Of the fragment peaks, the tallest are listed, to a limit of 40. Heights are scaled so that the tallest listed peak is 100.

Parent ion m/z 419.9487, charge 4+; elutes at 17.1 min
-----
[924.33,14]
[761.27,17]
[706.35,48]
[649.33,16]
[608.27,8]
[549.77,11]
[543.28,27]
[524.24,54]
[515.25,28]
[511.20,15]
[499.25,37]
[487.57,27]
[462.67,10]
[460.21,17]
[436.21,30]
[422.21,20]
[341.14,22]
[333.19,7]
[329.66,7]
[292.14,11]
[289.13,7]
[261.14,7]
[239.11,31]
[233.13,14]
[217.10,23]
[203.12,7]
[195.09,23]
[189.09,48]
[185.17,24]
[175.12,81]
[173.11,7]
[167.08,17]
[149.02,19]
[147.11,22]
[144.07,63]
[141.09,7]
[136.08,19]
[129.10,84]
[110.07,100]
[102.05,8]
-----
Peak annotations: 175.12 [y1 +R], 333.19 [y3 +SA], 261.14 [y5 2+ +TS], 649.33 [y7 +GA], 706.35 [y8 +G], 422.21 [y9 2+ +H], 499.25 [y11 2+ +PG], 549.77 [y12 2+ +T], 436.21 [y14 3+ +HA], 487.57 [y16 3+ +PG], 189.09 [a2], 195.09 [internal GH], 292.14 [internal PGH], 110.07 [immonium H]
Interpretation: DTPGHATPGHGGATSSAR - 99%
Chemical formula: C67H105N25O26; Monoisotopic mass: 1675.7663 Da; Precursor mass error: -0.3 ppm; Bond coverage: 10 of 17; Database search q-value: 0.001; Protein: Splicing factor 3B subunit 1 (SF3B1, E1C2C3); Residues: 269-286; Protein's organism: Gallus gallus

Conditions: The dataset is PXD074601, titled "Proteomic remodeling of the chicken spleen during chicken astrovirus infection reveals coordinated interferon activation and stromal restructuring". Origin (species): Gallus gallus. Sample details: strain: specific-pathogen-free White Leghorn; material: spleen; time: 4 days post-infection. The proteins underwent trypsin digestion. What were the spectra measured on? Q Exactive.